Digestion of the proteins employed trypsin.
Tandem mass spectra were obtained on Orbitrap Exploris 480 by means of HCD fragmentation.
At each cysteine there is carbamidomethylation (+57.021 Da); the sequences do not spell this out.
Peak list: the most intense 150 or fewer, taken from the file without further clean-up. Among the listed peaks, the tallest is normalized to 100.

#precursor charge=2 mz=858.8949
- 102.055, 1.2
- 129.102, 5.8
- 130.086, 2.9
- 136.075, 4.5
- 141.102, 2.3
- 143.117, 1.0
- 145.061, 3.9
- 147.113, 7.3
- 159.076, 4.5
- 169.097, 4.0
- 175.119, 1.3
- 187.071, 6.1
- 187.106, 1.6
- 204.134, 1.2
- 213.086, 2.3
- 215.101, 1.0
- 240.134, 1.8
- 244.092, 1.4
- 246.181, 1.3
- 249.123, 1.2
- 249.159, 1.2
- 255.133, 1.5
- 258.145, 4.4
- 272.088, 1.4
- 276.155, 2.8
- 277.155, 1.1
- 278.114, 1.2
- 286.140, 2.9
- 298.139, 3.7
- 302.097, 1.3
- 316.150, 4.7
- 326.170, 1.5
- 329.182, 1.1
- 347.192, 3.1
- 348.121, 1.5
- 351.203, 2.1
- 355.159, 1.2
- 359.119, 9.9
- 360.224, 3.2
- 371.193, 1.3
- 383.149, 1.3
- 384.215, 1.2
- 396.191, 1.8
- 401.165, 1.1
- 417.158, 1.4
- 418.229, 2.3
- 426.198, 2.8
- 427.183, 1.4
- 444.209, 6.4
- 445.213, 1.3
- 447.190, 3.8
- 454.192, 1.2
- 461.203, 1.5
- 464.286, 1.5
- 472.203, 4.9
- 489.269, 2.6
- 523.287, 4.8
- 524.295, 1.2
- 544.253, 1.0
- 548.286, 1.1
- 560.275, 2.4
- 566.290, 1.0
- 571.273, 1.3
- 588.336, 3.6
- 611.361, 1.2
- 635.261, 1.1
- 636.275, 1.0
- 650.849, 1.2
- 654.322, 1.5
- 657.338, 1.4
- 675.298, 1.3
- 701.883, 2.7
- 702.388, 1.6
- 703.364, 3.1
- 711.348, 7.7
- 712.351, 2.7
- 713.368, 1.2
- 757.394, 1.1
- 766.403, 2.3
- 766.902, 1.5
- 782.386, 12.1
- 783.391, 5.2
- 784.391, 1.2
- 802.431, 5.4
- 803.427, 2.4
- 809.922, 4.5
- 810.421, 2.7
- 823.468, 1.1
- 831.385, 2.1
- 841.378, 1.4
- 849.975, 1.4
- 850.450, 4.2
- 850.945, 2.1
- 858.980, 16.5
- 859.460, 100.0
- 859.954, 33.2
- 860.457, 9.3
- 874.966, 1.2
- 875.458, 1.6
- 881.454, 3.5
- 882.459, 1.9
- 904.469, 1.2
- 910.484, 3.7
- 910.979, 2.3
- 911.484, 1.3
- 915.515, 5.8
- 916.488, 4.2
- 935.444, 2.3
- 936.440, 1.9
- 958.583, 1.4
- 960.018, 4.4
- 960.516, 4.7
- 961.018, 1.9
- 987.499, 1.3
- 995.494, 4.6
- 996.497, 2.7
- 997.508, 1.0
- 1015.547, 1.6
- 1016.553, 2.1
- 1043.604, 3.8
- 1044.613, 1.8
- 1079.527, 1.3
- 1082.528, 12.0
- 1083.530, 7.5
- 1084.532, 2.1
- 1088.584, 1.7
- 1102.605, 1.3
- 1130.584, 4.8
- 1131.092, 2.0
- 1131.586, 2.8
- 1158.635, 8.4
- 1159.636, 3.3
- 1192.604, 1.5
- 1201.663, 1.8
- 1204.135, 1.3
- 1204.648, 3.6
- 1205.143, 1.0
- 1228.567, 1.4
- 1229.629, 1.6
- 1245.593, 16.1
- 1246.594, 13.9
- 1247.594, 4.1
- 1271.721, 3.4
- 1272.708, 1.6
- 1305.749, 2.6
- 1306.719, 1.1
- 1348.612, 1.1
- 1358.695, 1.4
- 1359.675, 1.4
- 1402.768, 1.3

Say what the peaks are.
y1 = 147.113 | y2 = 246.181 | y3 = 360.224 | y4 = 523.287 | y5 = 654.322 | y6 = 711.348 | y7 = 782.386 | y8 = 881.454 | y9 = 995.494 | y10 = 1082.528 | y11 = 1245.593 | b2 = 187.071 | b3 = 302.097 | b4 = 359.119 | b5 = 472.203 | b6 = 635.261 | y1-H2O = 129.102 | y1-NH3 = 130.086 | y11-NH3 = 1228.567 | b5-H2O = 454.192 | a2 = 159.076 | a5 = 444.209 | int AN(+0.98)G = 244.092 | int N(+0.98)GI = 286.140 | Imm-Y = 136.075 | a5 13C = 445.213 | y4 13C = 524.295 | y6 13C = 712.351 | y7 13C = 783.391 | y7 13C2 = 784.391 | y8 13C = 882.459 | y9 13C = 996.497 | y9 13C2 = 997.508 | y10 13C = 1083.530 | y10 13C2 = 1084.532 | y11 13C = 1246.594 | y11 13C2 = 1247.594

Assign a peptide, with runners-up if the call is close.
DAN(+0.98)GIYSNVAGMYNVK (firm)

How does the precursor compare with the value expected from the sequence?
Theoretical m/z 858.8985; mass error -4.2 ppm.

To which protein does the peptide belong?
DUF4369 domain-containing protein (EAJ06_00860, A0A415AEL4, Bacteroides intestinalis), residues 336 to 351 (not unique: other genes encoding it, 2).

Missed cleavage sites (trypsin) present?
No site was missed.